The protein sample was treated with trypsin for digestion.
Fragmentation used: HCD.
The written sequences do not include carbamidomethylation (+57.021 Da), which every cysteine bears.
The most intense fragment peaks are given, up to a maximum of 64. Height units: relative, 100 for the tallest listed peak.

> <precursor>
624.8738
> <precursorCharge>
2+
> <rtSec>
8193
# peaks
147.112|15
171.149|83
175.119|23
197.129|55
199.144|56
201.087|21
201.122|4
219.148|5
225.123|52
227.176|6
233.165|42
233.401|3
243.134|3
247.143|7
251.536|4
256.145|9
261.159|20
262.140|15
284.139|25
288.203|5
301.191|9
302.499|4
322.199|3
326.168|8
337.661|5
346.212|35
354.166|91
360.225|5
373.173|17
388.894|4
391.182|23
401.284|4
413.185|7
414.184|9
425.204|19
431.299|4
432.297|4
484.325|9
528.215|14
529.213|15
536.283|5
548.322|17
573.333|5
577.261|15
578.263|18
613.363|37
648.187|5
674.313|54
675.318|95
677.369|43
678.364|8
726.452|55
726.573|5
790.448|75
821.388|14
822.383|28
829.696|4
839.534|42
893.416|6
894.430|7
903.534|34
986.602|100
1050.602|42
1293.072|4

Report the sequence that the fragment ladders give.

For the precursor at m/z 624.8738 in charge state 2+, the neutral mass is 1247.733 Da.

y series, C-terminal end first, starting from the mass of water plus a proton (19.018):
y1 175.119: +156.101 = R
y2 288.203: +113.084 = L/I
y3 401.284: +113.081 = L/I
y4 548.322: +147.038 = M(+15.99)
y5 677.369: +129.047 = E
y6 790.448: +113.079 = L/I
y7 903.534: +113.086 = L/I
y8 1050.602: +147.068 = F
From the final y ion to the full peptide (MH+): 198.14 = maybe V + V

b ions, from the N-terminus, starting at a proton (1.007):
b2 199.144: +198.137 = maybe V + V
b3 346.212: +147.068 = F

Sequence with mass gaps: [gap 198.137]FLLEM[+15.9949]LLR. Each L may be isoleucine.

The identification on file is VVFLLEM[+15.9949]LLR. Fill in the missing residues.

The gap of 198.137 is VV, calculated 198.137.
Peptide mass: 1247.731 Da (calculated).

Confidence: confident
Peak assignments:
- 986.602: y(8)-CH4SO
- 171.149: a(2)
- 790.448: y(6)
- 199.144: b(2)
- 726.452: y(6)-CH4SO
- 677.369: y(5)
- 1050.602: y(8)
- 839.534: y(7)-CH4SO
- 613.363: y(5)-CH4SO
- 346.212: b(3)
- 903.534: y(7)
- 175.119: y(1)
- 548.322: y(4)
- 484.325: y(4)-CH4SO
- 288.203: y(2)
- 360.225: int(VFL)
- 401.284: y(3)